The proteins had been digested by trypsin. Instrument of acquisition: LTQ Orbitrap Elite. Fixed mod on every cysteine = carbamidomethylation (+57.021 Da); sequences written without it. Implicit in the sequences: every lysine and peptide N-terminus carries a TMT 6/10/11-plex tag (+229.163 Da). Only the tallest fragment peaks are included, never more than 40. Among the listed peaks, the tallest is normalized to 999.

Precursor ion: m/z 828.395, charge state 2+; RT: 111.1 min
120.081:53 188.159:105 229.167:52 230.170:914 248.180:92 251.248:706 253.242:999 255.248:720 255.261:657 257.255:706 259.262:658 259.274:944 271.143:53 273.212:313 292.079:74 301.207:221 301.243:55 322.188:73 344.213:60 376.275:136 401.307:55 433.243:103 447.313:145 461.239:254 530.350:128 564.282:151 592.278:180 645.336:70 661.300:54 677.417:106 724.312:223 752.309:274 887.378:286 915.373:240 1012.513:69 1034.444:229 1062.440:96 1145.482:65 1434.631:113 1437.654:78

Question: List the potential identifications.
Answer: ACMCYFM(+15.99)AK
Confidence in the match: confident

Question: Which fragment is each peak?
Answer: tag ion 230.170 | a1 273.212 | a5 887.378 | b4 752.309 | b2 461.239 | b5 915.373 | a6 1034.444 | a4 724.312 | b1 301.207 | b3 592.278 | a3 564.282 | y2 447.313 | y1 376.275 | y3-CH4SO 530.350 | y4-CH4SO 677.417 | a2 433.243 | b6 1062.440 | b7-CH4SO 1145.482 | F immonium 120.081

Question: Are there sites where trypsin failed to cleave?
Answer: No site was missed.

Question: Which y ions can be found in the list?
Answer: y1 and y2.

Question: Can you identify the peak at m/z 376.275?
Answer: m/z 376.275: y1, the last residue (K), charge 1+.